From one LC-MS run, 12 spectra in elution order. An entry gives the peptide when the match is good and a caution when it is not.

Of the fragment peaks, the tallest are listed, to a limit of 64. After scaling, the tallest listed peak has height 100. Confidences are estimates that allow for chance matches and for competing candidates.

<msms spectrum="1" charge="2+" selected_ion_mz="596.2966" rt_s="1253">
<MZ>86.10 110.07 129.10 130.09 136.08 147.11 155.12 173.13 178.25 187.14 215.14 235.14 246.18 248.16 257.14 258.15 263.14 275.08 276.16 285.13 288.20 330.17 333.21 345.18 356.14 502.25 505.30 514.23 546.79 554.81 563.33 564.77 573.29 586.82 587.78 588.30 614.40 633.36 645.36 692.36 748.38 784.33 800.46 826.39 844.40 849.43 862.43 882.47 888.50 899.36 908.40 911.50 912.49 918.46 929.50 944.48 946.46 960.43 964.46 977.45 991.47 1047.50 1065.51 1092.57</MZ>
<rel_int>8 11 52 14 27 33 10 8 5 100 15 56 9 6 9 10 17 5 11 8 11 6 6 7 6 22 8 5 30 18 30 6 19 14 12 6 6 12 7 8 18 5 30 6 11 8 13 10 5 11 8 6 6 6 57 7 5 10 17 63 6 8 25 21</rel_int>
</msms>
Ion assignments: 147.11 (y_1 +K), 246.18 (y_2 +V), 333.21 (y_3 +S), 505.30 (y_5 +AT), 633.36 (y_7 +GA), 748.38 (y_8 +N(deam)), 862.43 (y_9 +N), 977.45 (y_10 +D), 215.14 (b_2 +TI), 330.17 (b_3 +D), 129.10 (y_1-18), 130.09 (y_1-17), 960.43 (y_10-17), 187.14 (a_2), 587.78 (prec-17^2+), 86.10 (immonium L/I)
Top hit: TIDNN(deam)GAATSVK (prob. 0.99)
Share of listed intensity explained: 37%
Bonds covered: 8 of 11
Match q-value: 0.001
Order not shown by the fragments: T1-I2, G6-A7, A8-T9

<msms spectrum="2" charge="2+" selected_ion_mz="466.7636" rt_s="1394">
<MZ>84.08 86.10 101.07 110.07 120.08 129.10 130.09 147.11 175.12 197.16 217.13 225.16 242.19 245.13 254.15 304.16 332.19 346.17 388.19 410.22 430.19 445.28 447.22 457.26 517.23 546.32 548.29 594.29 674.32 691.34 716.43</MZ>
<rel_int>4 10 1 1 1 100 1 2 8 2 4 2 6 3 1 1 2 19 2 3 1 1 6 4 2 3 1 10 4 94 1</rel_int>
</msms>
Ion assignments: 175.12 (y_1 +R), 304.16 (y_2 +E), 447.22 (y_3 +E(me)), 594.29 (y_4 +F), 691.34 (y_5 +P), 346.17 (y_5^2+), 410.22 (y_6^2+ +K), 242.19 (b_2 +LK), 430.19 (y_3-17), 674.32 (y_5-17), 225.16 (b_2-17), 217.13 (PF-28 internal), 245.13 (PF internal), 388.19 (PFE(me) internal), 517.23 (PFE(me)E internal), 84.08 (immonium K-17), 86.10 (immonium L/I), 120.08 (immonium F)
Top hit: LKPFE(me)ER (prob. 0.85)
Share of listed intensity explained: 60%
Bonds covered: 6 of 6
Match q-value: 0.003
Order not shown by the fragments: none

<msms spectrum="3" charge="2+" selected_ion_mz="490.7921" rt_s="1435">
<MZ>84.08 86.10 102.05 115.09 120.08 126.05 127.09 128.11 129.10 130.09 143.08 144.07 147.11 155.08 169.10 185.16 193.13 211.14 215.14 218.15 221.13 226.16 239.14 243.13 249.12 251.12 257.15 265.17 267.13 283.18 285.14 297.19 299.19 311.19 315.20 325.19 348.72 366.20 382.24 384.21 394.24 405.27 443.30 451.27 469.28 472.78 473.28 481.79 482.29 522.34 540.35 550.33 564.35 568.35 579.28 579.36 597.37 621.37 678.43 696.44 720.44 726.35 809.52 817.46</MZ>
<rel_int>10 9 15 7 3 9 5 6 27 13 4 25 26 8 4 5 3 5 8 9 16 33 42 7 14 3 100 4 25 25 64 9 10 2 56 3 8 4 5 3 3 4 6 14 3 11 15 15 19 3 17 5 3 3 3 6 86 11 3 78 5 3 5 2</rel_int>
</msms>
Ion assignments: 147.11 (y_1 +K), 218.15 (y_2 +A), 315.20 (y_3 +P), 443.30 (y_4 +K), 540.35 (y_5 +P), 597.37 (y_6 +G), 299.19 (y_6^2+), 696.44 (y_7 +V), 348.72 (y_7^2+), 809.52 (y_8 +L), 405.27 (y_8^2+), 285.14 (b_2 +(ac)-EL), 384.21 (b_3 +V), 129.10 (y_1-18), 130.09 (y_1-17), 297.19 (y_3-18), 267.13 (b_2-18), 366.20 (b_3-18), 144.07 (a_1), 257.15 (a_2), 481.79 (prec-18^2+), 127.09 (GP-28 internal), 155.08 (GP internal), 169.10 (PA internal), 226.16 (PK internal), 283.18 (GPK internal), 382.24 (VGPK internal), 394.24 (PKPA internal), 84.08 (immonium K-17), 86.10 (immonium L/I), 102.05 (immonium E)
Top hit: (ac)-ELVGPKPAK (prob. 0.80)

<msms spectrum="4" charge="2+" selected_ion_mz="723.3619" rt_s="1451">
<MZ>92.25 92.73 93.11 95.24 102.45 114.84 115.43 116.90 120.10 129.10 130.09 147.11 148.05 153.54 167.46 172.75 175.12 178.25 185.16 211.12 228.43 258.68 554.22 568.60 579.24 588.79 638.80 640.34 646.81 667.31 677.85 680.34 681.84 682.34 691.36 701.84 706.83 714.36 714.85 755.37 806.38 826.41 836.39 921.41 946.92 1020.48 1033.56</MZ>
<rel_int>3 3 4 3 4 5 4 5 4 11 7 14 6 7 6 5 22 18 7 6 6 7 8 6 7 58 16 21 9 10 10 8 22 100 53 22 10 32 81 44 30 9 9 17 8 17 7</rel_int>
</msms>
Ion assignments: 175.12 (y_1 +R), 691.36 (y_6), 806.38 (y_7 +D), 921.41 (y_8 +D), 1020.48 (y_9 +V), 588.79 (y_10^2+ +R), 640.34 (b_5), 755.37 (b_6 +D), 826.41 (b_7 +A), 714.36 (prec-18^2+), 714.85 (prec-17^2+)
Top hit: (+26)-KDRVDDALC(cam)ATR (prob. 0.35)

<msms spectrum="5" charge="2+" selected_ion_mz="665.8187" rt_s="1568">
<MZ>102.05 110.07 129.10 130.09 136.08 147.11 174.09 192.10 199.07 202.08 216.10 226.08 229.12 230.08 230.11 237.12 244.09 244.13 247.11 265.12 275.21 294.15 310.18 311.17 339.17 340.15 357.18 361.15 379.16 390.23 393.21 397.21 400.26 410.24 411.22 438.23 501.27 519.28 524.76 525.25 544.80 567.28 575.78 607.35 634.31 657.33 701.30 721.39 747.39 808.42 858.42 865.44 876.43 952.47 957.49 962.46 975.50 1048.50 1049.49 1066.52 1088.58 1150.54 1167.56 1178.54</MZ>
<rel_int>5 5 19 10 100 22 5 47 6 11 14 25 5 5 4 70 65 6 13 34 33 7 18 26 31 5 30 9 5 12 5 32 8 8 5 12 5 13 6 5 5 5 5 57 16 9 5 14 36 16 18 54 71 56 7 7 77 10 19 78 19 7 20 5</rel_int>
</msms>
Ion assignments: 147.11 (y_1 +K), 310.18 (y_2 +Y), 397.21 (y_3 +S), 607.35 (y_5 +PL), 721.39 (y_6 +N), 808.42 (y_7 +S), 865.44 (y_8 +G), 952.47 (y_9 +S), 1066.52 (y_10 +N), 1167.56 (y_11 +T), 265.12 (b_2 +YT), 379.16 (b_3 +N), 129.10 (y_1-18), 130.09 (y_1-17), 1048.50 (y_10-18), 1049.49 (y_10-17), 524.76 (y_10-18^2+), 525.25 (y_10-17^2+), 1150.54 (y_11-17), 247.11 (b_2-18), 361.15 (b_3-18), 237.12 (a_2), 174.09 (NS-28 internal), 202.08 (NS internal), 216.10 (TN internal), 136.08 (immonium Y)
Top hit: YTNSGSNPLSYK (prob. 0.99)
Share of listed intensity explained: 52%
Bonds covered: 10 of 11
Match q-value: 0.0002
Order not shown by the fragments: P8-L9

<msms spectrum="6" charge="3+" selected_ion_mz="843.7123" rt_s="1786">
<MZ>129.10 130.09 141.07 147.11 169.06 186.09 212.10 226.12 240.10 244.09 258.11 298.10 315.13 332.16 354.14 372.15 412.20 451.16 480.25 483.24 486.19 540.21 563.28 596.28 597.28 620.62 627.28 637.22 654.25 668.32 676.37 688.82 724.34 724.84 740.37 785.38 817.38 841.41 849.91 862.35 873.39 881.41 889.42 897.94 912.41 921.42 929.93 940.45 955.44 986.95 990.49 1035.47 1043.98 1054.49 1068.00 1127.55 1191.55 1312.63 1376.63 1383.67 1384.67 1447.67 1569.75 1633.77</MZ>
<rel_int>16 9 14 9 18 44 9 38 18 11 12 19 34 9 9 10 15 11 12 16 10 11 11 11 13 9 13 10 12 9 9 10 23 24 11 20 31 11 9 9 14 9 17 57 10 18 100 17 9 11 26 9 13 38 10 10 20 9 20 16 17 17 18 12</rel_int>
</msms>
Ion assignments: 147.11 (y_1 +K), 480.25 (y_4 +GM(diox)L), 627.28 (y_5 +M(ox)), 740.37 (y_6 +L), 940.45 (y_8 +AE), 1054.49 (y_9 +N), 1191.55 (y_10 +H), 596.28 (y_10^2+), 1376.63 (y_12 +NA), 688.82 (y_12^2+), 1447.67 (y_13 +A), 724.34 (y_13^2+), 1633.77 (y_14 +W), 817.38 (y_14^2+), 881.41 (y_15^2+ +Q), 929.93 (y_16^2+ +P), 986.95 (y_17^2+ +N), 1043.98 (y_18^2+ +N), 186.09 (b_2 +AN), 315.13 (b_3 +E), 129.10 (y_1-18), 130.09 (y_1-17), 563.28 (y_5-64), 676.37 (y_6-64), 1127.55 (y_10-64), 1312.63 (y_12-64), 1383.67 (y_13-64), 1569.75 (y_14-64), 785.38 (y_14-64^2+), 897.94 (y_16-64^2+), 921.42 (y_16-17^2+), 1035.47 (y_18-17^2+), 169.06 (b_2-17), 298.10 (b_3-17), 540.21 (b_5-17), 654.25 (b_6-17), 212.10 (NP internal), 226.12 (PQ internal), 240.10 (EQ-18 internal), 244.09 (NE internal), 258.11 (EQ internal), 354.14 (NEQ-18 internal), 372.15 (NEQ internal), 412.20 (PQW internal), 483.24 (PQWA internal), 486.19 (NEQN internal), 597.28 (PQWAN internal), 668.32 (PQWANA internal), 724.84 (y_13^2+ isotope), 1384.67 (y_13-64 isotope)
Top hit: ANEQNNPQWANAHNAELM(ox)GM(diox)LK (prob. 0.85)
Share of listed intensity explained: 85%
Bonds covered: 16 of 21
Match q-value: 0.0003
Order not shown by the fragments: A1-N2, N11-A12, A15-E16, G19-L21

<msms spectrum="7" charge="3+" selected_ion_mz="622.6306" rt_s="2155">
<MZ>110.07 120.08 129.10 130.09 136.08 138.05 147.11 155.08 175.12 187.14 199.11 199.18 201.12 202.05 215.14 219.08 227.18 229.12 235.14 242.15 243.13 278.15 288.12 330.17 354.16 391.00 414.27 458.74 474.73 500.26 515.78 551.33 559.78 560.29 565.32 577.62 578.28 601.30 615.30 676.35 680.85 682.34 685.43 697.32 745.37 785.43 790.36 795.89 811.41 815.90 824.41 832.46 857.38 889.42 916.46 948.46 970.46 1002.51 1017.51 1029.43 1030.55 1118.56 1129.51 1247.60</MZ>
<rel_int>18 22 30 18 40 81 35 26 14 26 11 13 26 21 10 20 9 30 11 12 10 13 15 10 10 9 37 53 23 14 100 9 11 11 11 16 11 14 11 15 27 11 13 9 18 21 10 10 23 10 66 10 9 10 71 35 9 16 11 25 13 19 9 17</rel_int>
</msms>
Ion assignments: none made
Top hit: not identified

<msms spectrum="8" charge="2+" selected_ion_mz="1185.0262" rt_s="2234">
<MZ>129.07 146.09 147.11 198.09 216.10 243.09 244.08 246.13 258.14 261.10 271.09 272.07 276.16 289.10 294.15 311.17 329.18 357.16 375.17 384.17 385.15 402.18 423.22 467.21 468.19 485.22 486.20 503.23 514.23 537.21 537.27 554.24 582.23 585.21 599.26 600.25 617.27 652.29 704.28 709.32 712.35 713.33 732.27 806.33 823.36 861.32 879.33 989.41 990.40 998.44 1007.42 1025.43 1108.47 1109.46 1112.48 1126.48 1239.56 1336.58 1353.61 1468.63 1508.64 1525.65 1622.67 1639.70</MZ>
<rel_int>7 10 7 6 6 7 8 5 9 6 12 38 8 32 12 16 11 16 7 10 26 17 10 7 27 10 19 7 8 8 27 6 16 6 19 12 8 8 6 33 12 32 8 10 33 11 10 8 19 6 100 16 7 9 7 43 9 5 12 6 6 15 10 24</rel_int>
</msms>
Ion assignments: 147.11 (y_1 +K), 1025.43 (y_8), 1126.48 (y_9 +T), 1239.56 (y_10 +I), 1353.61 (y_11 +N), 1468.63 (y_12 +D), 1525.65 (y_13 +G), 1639.70 (y_14 +N), 289.10 (b_2 +QC(cam)), 402.18 (b_3 +L), 503.23 (b_4 +T), 617.27 (b_5 +N), 1007.42 (y_8-18), 1108.47 (y_9-18), 1109.46 (y_9-17), 1336.58 (y_11-17), 1508.64 (y_13-17), 1622.67 (y_14-17), 271.09 (b_2-18), 272.07 (b_2-17), 384.17 (b_3-18), 385.15 (b_3-17), 485.22 (b_4-18), 486.20 (b_4-17), 599.26 (b_5-18), 600.25 (b_5-17), 712.35 (b_6-18), 713.33 (b_6-17), 998.44 (b_9-18), 1112.48 (b_10-18), 261.10 (a_2), 198.09 (TN-18 internal), 216.10 (TN internal), 311.17 (LTN-18 internal), 329.18 (LTN internal), 357.16 (C(cam)LT-18 internal), 375.17 (C(cam)LT internal)
Top hit: QC(cam)LTNINGDNITWSGD(cam)NFDK (prob. 0.35); alternatively QC(cam)LTNINGDNITWSGDNFD(cam)K (prob. 0.35)

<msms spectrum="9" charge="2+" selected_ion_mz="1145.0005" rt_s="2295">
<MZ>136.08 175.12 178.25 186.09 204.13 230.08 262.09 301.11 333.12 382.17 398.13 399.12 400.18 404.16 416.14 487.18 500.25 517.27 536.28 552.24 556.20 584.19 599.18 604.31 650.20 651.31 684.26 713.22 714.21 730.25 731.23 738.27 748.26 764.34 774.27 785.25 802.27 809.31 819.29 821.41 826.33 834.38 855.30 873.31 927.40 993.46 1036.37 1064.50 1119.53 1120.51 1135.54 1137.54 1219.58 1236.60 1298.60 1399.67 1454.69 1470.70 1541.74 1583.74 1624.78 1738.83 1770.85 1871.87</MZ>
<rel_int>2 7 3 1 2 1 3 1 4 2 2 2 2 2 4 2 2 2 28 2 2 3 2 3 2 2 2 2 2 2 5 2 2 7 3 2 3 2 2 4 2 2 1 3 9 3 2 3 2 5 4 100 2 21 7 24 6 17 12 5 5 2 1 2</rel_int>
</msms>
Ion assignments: 175.12 (y_1 +R), 517.27 (y_4 +NVE), 604.31 (y_5 +S), 764.34 (y_6 +C(cam)), 927.40 (y_7 +Y), 1137.54 (y_9 +PI), 1236.60 (y_10 +V), 1399.67 (y_11 +Y), 1470.70 (y_12 +A), 1541.74 (y_13 +A), 186.09 (b_2 +AN), 301.11 (b_3 +D), 416.14 (b_4 +D), 487.18 (b_5 +A), 748.26 (b_7 +NM(ox)), 819.29 (b_8 +A), 500.25 (y_4-17), 1119.53 (y_9-18), 1120.51 (y_9-17), 1219.58 (y_10-17), 1624.78 (y_14-64), 1738.83 (y_15-64), 398.13 (b_4-18), 399.12 (b_4-17), 584.19 (b_6-17), 684.26 (b_7-64), 730.25 (b_7-18), 731.23 (b_7-17), 802.27 (b_8-17), 826.33 (b_9-64), 873.31 (b_9-17), 1036.37 (b_10-17), 1298.60 (b_13-64), 230.08 (ND internal), 262.09 (NM(ox) internal), 333.12 (ANM(ox) internal), 404.16 (ANM(ox)A internal), 136.08 (immonium Y)
Top hit: ANDDANM(ox)AAYVPIYC(cam)SNVER (prob. 0.99)
Share of listed intensity explained: 76%
Bonds covered: 14 of 19
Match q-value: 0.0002
Order not shown by the fragments: A1-N2, N6-M7, P12-I13, N17-E19

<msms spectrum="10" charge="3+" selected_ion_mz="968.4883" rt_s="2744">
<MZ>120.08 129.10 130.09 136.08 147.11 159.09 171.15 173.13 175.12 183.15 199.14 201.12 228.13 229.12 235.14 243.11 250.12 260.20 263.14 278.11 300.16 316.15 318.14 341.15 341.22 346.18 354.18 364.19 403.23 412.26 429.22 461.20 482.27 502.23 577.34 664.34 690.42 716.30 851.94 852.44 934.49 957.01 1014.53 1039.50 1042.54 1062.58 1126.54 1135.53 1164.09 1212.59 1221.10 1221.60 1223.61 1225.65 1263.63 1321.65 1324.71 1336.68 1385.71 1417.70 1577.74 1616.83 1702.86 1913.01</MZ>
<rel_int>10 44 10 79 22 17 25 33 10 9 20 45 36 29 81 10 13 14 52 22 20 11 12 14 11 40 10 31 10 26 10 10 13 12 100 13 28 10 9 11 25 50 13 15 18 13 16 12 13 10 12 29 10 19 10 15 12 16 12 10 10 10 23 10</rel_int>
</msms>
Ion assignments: 147.11 (y_1 +K), 260.20 (y_2 +L), 577.34 (y_5 +PGY), 690.42 (y_6 +I), 934.49 (y_8 +ED), 1062.58 (y_9 +K), 1225.65 (y_10 +Y), 1324.71 (y_11 +V), 1702.86 (y_15), 851.94 (y_15^2+), 1913.01 (y_17 +PL), 957.01 (y_17^2+), 1042.54 (y_19^2+ +GN), 1221.10 (y_22^2+ +DNQ), 263.14 (b_2 +YV), 364.19 (b_3 +T), 1212.59 (b_22^2+), 129.10 (y_1-18), 130.09 (y_1-17), 346.18 (b_3-18), 235.14 (a_2), 173.13 (VT-28 internal), 201.12 (VT internal), 229.12 (DI internal), 243.11 (NQ internal), 316.15 (TVD internal), 318.14 (PGY internal), 120.08 (immonium F), 136.08 (immonium Y), 852.44 (y_15^2+ isotope), 1221.60 (y_22^2+ isotope)
Top hit: YVTVDNQGNPLSGSFVYKEDIPGYLK (prob. 0.99)
Share of listed intensity explained: 65%
Bonds covered: 15 of 25
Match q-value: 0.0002
Order not shown by the fragments: Y1-V2, D5-Q7, G8-N9, P10-L11, S12-F15, E19-D20, G23-Y24

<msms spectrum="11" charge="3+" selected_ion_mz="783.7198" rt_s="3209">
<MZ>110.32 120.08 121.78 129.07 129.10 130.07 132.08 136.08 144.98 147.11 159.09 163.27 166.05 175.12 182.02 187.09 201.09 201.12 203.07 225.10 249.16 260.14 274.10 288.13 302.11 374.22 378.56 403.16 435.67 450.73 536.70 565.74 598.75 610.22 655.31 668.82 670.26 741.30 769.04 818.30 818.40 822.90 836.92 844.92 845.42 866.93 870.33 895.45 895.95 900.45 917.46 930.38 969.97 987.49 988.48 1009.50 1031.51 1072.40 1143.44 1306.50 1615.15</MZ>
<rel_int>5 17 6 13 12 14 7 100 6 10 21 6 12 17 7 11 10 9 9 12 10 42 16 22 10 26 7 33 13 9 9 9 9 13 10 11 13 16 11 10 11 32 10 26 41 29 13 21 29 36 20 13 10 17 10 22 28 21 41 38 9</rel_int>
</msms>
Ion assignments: none made
Top hit: not identified

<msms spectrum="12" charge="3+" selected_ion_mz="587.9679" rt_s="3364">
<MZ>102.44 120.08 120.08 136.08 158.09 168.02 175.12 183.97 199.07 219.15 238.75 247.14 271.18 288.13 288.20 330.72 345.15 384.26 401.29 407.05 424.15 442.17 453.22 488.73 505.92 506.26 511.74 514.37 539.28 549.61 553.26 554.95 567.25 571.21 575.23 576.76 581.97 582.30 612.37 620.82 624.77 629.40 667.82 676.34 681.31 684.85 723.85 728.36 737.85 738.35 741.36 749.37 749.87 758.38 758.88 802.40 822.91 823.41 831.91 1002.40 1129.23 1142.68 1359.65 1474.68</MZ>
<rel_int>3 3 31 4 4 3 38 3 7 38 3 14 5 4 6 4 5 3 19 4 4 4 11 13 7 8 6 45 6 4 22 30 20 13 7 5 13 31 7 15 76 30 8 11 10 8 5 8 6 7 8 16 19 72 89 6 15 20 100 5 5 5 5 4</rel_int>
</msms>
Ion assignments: 175.12 (y_1 +R), 288.20 (y_2 +L), 401.29 (y_3 +L), 514.37 (y_4 +I), 629.40 (y_5 +D), 539.28 (y_9^2+), 620.82 (y_10^2+ +Y), 684.85 (y_11^2+ +Q), 758.38 (y_12^2+ +F), 505.92 (y_12^3+), 831.91 (y_13^2+ +F), 554.95 (y_13^3+), 247.14 (b_2 +VF), 158.09 (y_1-17), 271.18 (y_2-17), 384.26 (y_3-17), 612.37 (y_5-17), 676.34 (y_11-17^2+), 749.37 (y_12-18^2+), 749.87 (y_12-17^2+), 822.91 (y_13-18^2+), 823.41 (y_13-17^2+), 219.15 (a_2), 581.97 (prec-18^3+), 582.30 (prec-17^3+), 120.08 (immonium F), 136.08 (immonium Y), 506.26 (y_12^3+ isotope), 758.88 (y_12^2+ isotope)
Top hit: VFFQYPLAEDILLR + a calcium ion in place of two protons (+37.947 Da) (site open) (prob. 0.90)

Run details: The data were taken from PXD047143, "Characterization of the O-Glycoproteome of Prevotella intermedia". Sample organism: Prevotella intermedia ATCC 25611 = DSM 20706. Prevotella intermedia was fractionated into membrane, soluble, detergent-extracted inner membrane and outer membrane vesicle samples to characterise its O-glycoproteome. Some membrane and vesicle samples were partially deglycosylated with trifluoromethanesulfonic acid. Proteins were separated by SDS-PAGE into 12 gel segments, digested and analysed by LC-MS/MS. Protein digestion was performed with trypsin. Mass spectrometer used: Orbitrap Fusion Lumos.